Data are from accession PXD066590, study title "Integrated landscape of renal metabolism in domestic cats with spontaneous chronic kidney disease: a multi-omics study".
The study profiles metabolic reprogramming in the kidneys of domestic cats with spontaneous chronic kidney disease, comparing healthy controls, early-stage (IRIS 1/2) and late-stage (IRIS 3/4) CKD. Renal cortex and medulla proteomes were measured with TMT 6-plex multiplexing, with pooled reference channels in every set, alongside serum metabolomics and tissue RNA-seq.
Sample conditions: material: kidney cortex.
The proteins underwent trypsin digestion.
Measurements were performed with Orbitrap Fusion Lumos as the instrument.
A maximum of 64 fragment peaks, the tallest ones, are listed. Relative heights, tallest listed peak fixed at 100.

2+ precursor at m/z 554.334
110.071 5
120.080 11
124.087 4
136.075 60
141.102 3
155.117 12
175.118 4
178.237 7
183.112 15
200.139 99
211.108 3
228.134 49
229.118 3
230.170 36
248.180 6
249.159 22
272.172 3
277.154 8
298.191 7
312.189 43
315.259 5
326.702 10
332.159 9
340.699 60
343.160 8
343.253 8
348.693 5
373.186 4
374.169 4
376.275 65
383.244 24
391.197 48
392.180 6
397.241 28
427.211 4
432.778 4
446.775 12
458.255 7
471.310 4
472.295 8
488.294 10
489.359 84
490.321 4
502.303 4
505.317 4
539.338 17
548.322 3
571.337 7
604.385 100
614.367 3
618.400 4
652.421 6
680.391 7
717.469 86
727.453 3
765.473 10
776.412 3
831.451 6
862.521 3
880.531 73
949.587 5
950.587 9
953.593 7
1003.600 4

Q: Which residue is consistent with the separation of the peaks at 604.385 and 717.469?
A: The gap amounts to 113.084; the matching residue is leucine or isoleucine (L/I) at residue mass 113.084.

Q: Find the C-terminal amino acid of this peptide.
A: The residue is lysine (K).

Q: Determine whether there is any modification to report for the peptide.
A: Yes, namely a TMT 6/10/11-plex tag on K7.

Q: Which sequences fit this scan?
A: NLYLDLK(tmt) 0.98

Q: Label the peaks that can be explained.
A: 604.385 y3; 200.139 a2; 717.469 y4; 489.359 y2; 880.531 y5; 376.275 y1; 136.075 imm(Y); 228.134 b2; 391.197 b3; 230.170 cleaved tag; 249.159 int(LY-CO); 277.154 int(LY); 392.180 int(YLD); 373.186 b3-H2O; 374.169 b3-NH3; 862.521 y5-H2O; 229.118 int(LD); 211.108 b2-NH3

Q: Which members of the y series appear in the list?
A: y1, y2, y3, y4 and y5.

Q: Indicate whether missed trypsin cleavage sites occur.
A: No.

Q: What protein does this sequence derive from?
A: All-trans-retinol 13,14-reductase (RETSAT, A0ABI7W0M5), residues 594 to 600.

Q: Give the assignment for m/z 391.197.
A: The ion b3 accounts for m/z 391.197: the first 3 residues (NLY), charge 1+.